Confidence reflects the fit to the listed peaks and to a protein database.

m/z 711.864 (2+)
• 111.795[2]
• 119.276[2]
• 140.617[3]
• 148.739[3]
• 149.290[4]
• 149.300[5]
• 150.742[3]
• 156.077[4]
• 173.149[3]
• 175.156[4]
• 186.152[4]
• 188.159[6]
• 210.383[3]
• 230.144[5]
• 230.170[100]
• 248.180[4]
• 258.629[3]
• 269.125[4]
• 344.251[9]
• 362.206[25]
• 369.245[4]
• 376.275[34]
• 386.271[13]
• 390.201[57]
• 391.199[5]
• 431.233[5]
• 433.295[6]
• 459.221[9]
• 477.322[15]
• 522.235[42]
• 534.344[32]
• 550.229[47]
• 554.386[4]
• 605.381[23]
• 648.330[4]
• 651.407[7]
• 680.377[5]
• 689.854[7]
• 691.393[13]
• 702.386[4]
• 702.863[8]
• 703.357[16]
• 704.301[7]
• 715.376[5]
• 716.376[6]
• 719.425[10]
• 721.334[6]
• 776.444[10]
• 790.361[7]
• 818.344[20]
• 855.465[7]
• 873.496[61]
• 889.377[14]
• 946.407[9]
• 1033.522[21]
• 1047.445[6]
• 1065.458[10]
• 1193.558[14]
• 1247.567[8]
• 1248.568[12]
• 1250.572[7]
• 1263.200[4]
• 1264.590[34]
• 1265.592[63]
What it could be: {"(tmt)-C(cam)C(cam)PGNAGTK(tmt)": 0.99}
PTMs: a TMT 6/10/11-plex tag on the N-terminus, carbamidomethylation on C1, carbamidomethylation on C2 and a TMT 6/10/11-plex tag on K9 | Chemical formula: C52[13C]8H101N15[15N]2O18S2 | Theoretical neutral mass: 1421.7161 Da | Explained intensity: 63% | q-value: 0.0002 | Protein: EKC/KEOPS complex subunit Lage3 (Lage3, Q9CR70)
Annotated peaks:
• 111.795[2] <?>
• 119.276[2] <?>
• 140.617[3] <?>
• 148.739[3] <?>
• 149.290[4] <?>
• 149.300[5] <?>
• 150.742[3] <?>
• 156.077[4] <?>
• 173.149[3] <?>
• 175.156[4] <?>
• 186.152[4] <?>
• 188.159[6] <?>
• 210.383[3] <?>
• 230.144[5] <?>
• 230.170[100] <intact tag>
• 248.180[4] <?>
• 258.629[3] <?>
• 269.125[4] <internal PGN>
• 344.251[9] <?>
• 362.206[25] <a1>
• 369.245[4] <?>
• 376.275[34] <y1>
• 386.271[13] <?>
• 390.201[57] <b1>
• 391.199[5] <?>
• 431.233[5] <?>
• 433.295[6] <?>
• 459.221[9] <?>
• 477.322[15] <y2>
• 522.235[42] <a2>
• 534.344[32] <y3>
• 550.229[47] <b2>
• 554.386[4] <?>
• 605.381[23] <y4>
• 648.330[4] <?>
• 651.407[7] <?>
• 680.377[5] <?>
• 689.854[7] <?>
• 691.393[13] <?>
• 702.386[4] <y5-NH3>
• 702.863[8] <precursor-H2O²⁺>
• 703.357[16] <precursor-NH3²⁺>
• 704.301[7] <b4>
• 715.376[5] <?>
• 716.376[6] <?>
• 719.425[10] <y5>
• 721.334[6] <?>
• 776.444[10] <y6>
• 790.361[7] <?>
• 818.344[20] <b5>
• 855.465[7] <?>
• 873.496[61] <y7>
• 889.377[14] <b6>
• 946.407[9] <b7>
• 1033.522[21] <y8>
• 1047.445[6] <b8>
• 1065.458[10] <?>
• 1193.558[14] <?>
• 1247.567[8] <?>
• 1248.568[12] <?>
• 1250.572[7] <?>
• 1263.200[4] <?>
• 1264.590[34] <?>
• 1265.592[63] <?>

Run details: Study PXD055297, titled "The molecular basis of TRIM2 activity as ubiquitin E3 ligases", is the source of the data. Organisms in this study: Homo sapiens and Mus musculus. Conditions of this sample: method: TMT isobaric labelling, high pH reversed-phase fractionation, nanoLC-MS/MS DDA; fraction: fraction 10. Digested with trypsin. Fragmentation by HCD.